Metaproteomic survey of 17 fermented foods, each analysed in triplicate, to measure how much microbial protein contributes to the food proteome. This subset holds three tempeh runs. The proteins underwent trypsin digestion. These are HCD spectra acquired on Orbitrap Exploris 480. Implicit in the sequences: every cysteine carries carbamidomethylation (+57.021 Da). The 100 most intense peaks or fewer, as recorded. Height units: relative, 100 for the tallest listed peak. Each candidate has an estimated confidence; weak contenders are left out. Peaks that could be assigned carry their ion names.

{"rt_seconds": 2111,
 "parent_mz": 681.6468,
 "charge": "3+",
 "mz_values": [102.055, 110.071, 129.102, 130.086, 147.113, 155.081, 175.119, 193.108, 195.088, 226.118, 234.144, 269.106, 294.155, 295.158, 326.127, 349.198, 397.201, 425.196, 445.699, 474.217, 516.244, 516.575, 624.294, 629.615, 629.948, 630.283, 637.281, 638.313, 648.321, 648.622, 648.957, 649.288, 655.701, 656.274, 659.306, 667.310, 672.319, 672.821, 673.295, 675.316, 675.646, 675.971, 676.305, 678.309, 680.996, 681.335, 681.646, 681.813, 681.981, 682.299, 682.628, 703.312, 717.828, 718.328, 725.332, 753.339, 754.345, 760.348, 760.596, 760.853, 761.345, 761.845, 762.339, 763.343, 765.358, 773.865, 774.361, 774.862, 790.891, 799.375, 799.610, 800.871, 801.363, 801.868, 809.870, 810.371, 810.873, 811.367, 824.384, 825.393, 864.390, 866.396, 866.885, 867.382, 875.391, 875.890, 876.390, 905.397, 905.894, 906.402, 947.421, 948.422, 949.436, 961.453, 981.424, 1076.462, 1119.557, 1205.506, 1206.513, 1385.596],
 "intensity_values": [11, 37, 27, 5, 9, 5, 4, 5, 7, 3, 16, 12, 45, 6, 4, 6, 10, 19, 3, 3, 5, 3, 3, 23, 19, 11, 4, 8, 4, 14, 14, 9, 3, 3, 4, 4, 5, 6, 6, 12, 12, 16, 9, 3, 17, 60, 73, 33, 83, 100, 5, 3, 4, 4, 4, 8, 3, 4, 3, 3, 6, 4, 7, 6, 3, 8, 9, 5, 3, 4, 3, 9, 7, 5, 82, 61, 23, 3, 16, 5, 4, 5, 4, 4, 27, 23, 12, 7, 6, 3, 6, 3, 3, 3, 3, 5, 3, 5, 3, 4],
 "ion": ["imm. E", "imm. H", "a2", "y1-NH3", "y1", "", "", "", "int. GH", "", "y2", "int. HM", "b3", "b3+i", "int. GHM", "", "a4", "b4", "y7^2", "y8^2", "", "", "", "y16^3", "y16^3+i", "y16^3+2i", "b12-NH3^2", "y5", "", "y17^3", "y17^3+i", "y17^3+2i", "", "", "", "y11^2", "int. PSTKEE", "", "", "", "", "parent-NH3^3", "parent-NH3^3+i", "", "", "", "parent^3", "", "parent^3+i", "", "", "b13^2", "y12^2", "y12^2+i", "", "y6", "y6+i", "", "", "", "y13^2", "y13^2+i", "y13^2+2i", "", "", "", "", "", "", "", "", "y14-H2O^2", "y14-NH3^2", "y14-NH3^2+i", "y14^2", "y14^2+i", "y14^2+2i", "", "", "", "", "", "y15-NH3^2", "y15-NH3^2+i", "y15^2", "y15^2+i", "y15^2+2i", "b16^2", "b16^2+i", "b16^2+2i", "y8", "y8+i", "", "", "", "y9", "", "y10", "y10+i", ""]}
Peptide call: VGHMPSTKEEGHDFQESK
Confidence in the match: 0.99
PTMs: none
Formula: C86H131N25O31S
Calculated mass: 2041.9164 Da
Error: +1.1 ppm
Cleavages seen: 15 of 17
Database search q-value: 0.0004
Observed mass: 2041.919 Da